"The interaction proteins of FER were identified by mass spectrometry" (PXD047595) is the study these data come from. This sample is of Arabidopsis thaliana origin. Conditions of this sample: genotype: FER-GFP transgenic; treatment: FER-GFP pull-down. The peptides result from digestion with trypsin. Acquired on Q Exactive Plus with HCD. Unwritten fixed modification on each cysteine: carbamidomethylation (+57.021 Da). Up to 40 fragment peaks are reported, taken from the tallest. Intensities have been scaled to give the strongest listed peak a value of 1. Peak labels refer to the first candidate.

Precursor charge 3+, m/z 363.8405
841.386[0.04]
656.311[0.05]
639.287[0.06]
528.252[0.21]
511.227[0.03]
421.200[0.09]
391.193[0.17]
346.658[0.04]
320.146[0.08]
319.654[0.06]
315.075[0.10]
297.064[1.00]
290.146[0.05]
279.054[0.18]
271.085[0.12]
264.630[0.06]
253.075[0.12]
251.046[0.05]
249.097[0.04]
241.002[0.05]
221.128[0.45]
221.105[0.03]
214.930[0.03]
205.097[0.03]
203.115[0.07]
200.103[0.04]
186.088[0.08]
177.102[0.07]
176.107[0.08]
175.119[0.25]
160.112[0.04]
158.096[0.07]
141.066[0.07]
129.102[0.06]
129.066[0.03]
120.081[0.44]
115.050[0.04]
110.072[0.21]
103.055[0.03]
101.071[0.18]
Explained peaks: 175.119 (y1 +R); 290.146 (y2 +D); 391.193 (y3 +T); 528.252 (y4 +H); 264.630 (y4²⁺); 656.311 (y5 +Q); 841.386 (y8 +GGA); 421.200 (y8²⁺); 511.227 (y4-NH3); 639.287 (y5-NH3); 319.654 (y5-H2O²⁺); 320.146 (y5-NH3²⁺); 221.128 (a2); 115.050 (internal-GG); 129.066 (internal-GA); 177.102 (internal-FG-CO); 186.088 (internal-GGA); 200.103 (internal-AQ); 205.097 (internal-FG); 101.071 (Q immonium); 110.072 (H immonium); 120.081 (F immonium)
Peptide matches:
  TFGGAQHTDR (near certain)
Calculated monoisotopic mass: 1088.4999 Da
Intensity explained: 56%
Backbone bonds with an ion: 6 of 9
Neutral mass: 1088.500 Da
Order not fixed by the main ion series: T1-F2, G3-A5